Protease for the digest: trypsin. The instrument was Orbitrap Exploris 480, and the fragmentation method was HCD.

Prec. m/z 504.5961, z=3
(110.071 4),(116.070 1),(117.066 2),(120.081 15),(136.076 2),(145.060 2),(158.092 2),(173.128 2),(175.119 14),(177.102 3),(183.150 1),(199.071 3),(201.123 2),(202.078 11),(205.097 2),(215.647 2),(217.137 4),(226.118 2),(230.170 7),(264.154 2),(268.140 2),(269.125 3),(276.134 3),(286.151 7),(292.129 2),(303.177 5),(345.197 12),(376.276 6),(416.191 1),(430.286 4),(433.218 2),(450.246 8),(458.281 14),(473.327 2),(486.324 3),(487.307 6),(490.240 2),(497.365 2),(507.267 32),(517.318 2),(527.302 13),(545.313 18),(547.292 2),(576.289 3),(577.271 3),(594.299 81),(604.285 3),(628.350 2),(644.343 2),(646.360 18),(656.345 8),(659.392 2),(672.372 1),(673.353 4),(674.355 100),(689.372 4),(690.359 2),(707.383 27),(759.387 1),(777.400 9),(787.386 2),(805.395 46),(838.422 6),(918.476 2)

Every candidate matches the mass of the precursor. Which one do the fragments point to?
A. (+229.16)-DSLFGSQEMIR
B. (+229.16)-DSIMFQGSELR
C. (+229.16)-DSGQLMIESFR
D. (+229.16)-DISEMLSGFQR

Best fit: D
Matched b and y ions by option: 3 for A, 3 for B, 2 for C and 13 for D.

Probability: 99%
Fragment assignments: 117.066: SG-CO internal, 120.081: immonium F, 145.060: SG internal, 158.092: y1-NH3+, 173.128: IS-CO internal, 175.119: y1+, 177.102: GF-CO internal, 201.123: IS internal, 205.097: GF internal, 230.170: tag ion, 276.134: FQ internal, 286.151: y2-NH3+, 292.129: SGF internal, 303.177: y2+, 345.197: b1+, 430.286: a2+, 433.218: y3-NH3+, 450.246: y3+, 458.281: b2+, 490.240: y4-NH3+, 507.267: y4+, 517.318: a3+, 527.302: b3-H2O+, 545.313: b3+, 576.289: y5-H2O+, 577.271: y5-NH3+, 594.299: y5+, 646.360: a4+, 656.345: b4-H2O+, 674.355: b4+, 689.372: y6-H2O+, 690.359: y6-NH3+, 707.383: y6+, 777.400: a5+, 787.386: b5-H2O+, 805.395: b5+, 838.422: y7+, 918.476: b6+